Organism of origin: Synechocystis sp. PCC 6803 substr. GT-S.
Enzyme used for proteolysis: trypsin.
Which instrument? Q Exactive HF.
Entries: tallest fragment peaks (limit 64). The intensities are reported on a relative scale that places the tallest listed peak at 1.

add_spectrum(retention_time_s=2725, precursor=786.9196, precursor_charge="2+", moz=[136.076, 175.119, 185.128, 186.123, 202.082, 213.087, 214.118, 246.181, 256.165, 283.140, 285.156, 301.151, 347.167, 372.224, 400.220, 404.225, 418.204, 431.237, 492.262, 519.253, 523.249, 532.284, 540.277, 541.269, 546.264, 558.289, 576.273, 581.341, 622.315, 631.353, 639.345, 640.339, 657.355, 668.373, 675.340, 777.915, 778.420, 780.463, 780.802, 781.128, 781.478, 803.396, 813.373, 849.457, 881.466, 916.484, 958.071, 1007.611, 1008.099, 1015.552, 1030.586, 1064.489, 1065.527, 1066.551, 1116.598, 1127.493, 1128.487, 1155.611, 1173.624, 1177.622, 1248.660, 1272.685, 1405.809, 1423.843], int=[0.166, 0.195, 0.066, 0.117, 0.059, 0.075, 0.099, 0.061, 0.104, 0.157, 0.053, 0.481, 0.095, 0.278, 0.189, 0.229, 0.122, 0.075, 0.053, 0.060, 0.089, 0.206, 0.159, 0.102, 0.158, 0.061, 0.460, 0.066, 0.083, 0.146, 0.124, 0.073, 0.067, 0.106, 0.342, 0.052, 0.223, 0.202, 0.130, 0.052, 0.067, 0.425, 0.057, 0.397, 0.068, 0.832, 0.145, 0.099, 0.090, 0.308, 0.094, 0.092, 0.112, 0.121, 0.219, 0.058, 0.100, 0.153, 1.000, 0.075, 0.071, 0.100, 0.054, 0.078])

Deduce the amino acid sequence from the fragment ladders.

The neutral mass calculated from the precursor m/z 786.9196 and charge 2+ is 1571.825 Da.

y series, C-terminal end first, starting from the mass of water plus a proton (19.018):
y1 175.119: +156.101 = R
y 404.225: +229.106 = a gap that may be Q + T (this step gives no order)
y 519.253: +115.028 = D
y 576.273: +57.020 = G
y 675.340: +99.067 = V
y 803.396: +128.056 = Q
y 916.484: +113.088 = L/I
y 1015.552: +99.068 = V
y 1116.598: +101.046 = T
y 1173.624: +57.026 = G
y 1272.685: +99.061 = V
Subtract the last y ion from the whole peptide (MH+): 300.15 = a gap that this step does not resolve

b series, read from the N-terminus, starting from a proton (1.007):
b 301.151: +300.144 = a gap that this step does not resolve
b 400.220: +99.069 = V
b 558.289: +158.069 = a gap that may be A + S, or G + T (this step gives no order)
b 657.355: +99.066 = V

That gives [gap 300.144]VGTVLQVGD[gap 229.106]R; these steps do not settle the rest. L is written for L/I.

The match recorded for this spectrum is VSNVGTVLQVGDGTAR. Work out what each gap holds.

VSN weighs 300.143, for the gap of 300.144.
GTA weighs 229.106, for the gap of 229.106.
Calculated mass 1571.827 Da; observed 1571.825 Da.

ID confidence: confident, 99%
Annotated peaks: y12 at 1173.624; y9 at 916.484; b3 at 301.151; y6 at 576.273; y8 at 803.396; y7 at 675.340; y10 at 1015.552; a4 at 372.224; y4 at 404.225; y11 at 1116.598; y1 at 175.119; b4 at 400.220; b6-H2O at 540.277; b3-H2O at 283.140; y12-H2O at 1155.611; b7-H2O at 639.345; internal-NV-CO at 186.123; y13 at 1272.685; internal-NV at 214.118; b9-NH3 at 881.466; b7 at 657.355; b6 at 558.289; y5 at 519.253; internal-SN at 202.082; internal-QVG at 285.156; precursor-H2O++ at 777.915